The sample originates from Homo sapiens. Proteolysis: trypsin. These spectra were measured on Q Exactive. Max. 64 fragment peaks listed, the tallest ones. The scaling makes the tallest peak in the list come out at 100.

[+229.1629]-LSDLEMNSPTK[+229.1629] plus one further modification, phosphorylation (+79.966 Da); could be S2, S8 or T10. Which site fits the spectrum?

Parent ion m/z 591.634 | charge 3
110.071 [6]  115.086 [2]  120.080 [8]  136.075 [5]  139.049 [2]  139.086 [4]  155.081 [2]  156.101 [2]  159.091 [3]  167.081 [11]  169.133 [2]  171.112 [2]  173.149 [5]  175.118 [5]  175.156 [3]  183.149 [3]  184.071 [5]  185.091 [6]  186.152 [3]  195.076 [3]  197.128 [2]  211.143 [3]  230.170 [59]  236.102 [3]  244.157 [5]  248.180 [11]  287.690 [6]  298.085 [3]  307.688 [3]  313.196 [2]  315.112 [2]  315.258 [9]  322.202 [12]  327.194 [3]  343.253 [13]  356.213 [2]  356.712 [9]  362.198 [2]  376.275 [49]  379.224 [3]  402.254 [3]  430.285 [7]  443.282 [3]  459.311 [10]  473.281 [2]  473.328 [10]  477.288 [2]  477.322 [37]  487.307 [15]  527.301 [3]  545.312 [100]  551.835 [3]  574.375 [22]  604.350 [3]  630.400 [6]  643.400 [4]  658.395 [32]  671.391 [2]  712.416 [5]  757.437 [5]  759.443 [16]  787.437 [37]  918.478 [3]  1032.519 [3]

Take y3(2+) at 287.690, y2 at 477.322 and y3 at 574.375: this evidence fits S8 and not T10. Localization to S8 is in line with b3 at 545.312, b4 at 658.395 and b5 at 787.437; localization to S2 is not. The site of modification is S8; the peptide is [+229.1629]-LSDLEMNS[+79.9663]PTK[+229.1629].

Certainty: very strong
Marked peaks:
230.170  intact tag
287.690  y3(2+)
315.258  a1
322.202  y4-H3PO4(2+)
343.253  b1
376.275  y1
379.224  y5-H3PO4(2+)
430.285  b2
459.311  y2-H2O
477.322  y2
527.301  b3-H2O
545.312  b3
574.375  y3
630.400  a4
643.400  y4-H3PO4
658.395  b4
757.437  y5-H3PO4
759.443  a5
787.437  b5
918.478  b6
1032.519  b7